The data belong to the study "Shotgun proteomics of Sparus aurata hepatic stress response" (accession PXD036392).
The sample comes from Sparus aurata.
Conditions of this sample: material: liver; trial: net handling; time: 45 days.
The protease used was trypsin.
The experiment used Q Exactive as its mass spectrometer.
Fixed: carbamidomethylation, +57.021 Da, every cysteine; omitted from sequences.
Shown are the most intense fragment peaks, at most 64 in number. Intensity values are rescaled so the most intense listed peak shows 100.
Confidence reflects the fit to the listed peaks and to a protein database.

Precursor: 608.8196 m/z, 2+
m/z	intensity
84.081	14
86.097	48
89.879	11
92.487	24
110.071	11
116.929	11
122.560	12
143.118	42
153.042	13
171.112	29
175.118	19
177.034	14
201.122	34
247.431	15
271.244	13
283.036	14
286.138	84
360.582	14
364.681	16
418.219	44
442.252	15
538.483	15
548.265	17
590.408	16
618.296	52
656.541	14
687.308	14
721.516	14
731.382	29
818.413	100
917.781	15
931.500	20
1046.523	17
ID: VADISLAEWGR [near certain, 99%]
PTMs: none
Explained intensity: 63%
Backbone bonds with an ion: 7 of 10
Fragment matches:
86.097	immonium L/I
143.118	a2
171.112	b2
175.118	y1
201.122	int IS
286.138	b3
418.219	y3
618.296	y5
731.382	y6
818.413	y7
931.500	y8
1046.523	y9